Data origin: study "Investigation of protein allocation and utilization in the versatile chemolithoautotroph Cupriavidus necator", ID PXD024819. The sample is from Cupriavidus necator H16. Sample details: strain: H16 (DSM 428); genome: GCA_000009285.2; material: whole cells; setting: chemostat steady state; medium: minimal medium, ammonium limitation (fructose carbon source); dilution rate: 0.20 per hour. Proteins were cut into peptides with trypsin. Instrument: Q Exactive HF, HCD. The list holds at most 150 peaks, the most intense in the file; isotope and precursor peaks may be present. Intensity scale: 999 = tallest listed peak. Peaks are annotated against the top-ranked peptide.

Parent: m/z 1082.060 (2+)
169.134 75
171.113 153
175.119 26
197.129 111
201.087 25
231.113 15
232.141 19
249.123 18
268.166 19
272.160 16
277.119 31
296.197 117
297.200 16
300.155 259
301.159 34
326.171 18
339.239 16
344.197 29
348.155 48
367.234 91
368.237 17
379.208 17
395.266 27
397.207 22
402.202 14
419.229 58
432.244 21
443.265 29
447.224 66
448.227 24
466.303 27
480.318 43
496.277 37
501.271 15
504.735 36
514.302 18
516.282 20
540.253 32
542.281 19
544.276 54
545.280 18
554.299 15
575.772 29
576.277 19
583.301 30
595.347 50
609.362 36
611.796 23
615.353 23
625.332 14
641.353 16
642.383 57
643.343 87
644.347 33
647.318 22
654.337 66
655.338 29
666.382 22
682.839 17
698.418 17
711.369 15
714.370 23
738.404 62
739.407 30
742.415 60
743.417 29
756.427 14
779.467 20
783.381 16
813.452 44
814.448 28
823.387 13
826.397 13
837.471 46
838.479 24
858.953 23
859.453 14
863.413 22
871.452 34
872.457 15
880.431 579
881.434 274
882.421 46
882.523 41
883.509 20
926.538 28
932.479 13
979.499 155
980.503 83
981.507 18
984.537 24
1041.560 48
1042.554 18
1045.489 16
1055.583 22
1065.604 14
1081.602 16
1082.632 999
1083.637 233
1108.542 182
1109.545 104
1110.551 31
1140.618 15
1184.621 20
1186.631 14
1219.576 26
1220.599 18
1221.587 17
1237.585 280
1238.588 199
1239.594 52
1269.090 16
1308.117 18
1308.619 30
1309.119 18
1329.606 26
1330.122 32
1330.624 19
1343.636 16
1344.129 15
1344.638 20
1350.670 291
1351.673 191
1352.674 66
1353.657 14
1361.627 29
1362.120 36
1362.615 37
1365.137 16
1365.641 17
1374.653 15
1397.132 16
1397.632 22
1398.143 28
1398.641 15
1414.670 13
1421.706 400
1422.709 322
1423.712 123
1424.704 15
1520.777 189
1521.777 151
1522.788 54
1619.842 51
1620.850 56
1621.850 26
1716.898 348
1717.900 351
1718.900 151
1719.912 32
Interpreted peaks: 175.119 (y1); 232.141 (y2); 379.208 (y3); 583.301 (y5); 654.337 (y6); 783.381 (y7); 880.431 (y8); 979.499 (y9); 1108.542 (y10); 1237.585 (y11); 1350.670 (y12); 1421.706 (y13); 1520.777 (y14); 1619.842 (y15); 1716.898 (y16); 858.953 (y16++); 932.479 (y17++); 171.113 (b2); 300.155 (b3); 447.224 (b4); 544.276 (b5); 643.343 (b6); 742.415 (b7); 813.452 (b8); 926.538 (b9); 1055.583 (b10); 1184.621 (b11); 863.413 (y8-NH3); 1219.576 (y11-H2O); 625.332 (b6-H2O); 272.160 (a3); 419.229 (a4); 516.282 (a5); 615.353 (a6); 169.134 (internal PV-CO); 197.129 (internal PV); 201.087 (internal AE); 249.123 (internal EF-CO); 277.119 (internal EF); 296.197 (internal PVV); 326.171 (internal EVP); 344.197 (internal FPV); 348.155 (internal AEF); 367.234 (internal PVVA); 397.207 (internal VPEA); 443.265 (internal FPVV); 480.318 (internal PVVAL); 609.362 (internal PVVALE); 297.200 (internal PVV isotope); 301.159 (b3 isotope); 368.237 (internal PVVA isotope); 448.227 (b4 isotope); 545.280 (b5 isotope); 644.347 (b6 isotope); 655.338 (y6 isotope); 743.417 (b7 isotope); 814.448 (b8 isotope); 859.453 (y16++ isotope); 881.434 (y8 isotope); 980.503 (y9 isotope); 981.507 (y9 2nd isotope); 1109.545 (y10 isotope); 1110.551 (y10 2nd isotope); 1238.588 (y11 isotope); 1239.594 (y11 2nd isotope); 1351.673 (y12 isotope); 1352.674 (y12 2nd isotope); 1422.709 (y13 isotope); 1423.712 (y13 2nd isotope); 1424.704 (y13 3rd isotope); 1521.777 (y14 isotope); 1522.788 (y14 2nd isotope); 1620.850 (y15 isotope); 1621.850 (y15 2nd isotope); 1717.900 (y16 isotope); 1718.900 (y16 2nd isotope); 1719.912 (y16 3rd isotope)
Proposed peptides:
1. VAEFPVVALEEVPEAGFFGR | 99%
Modified residues: none
Molecular formula: C102H151N23O29
Intensity explained: 70%
Bond coverage: 17 of 19
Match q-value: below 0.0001
Observed mass: 2162.105 Da
Order taken from the database: V1-A2, G16-F17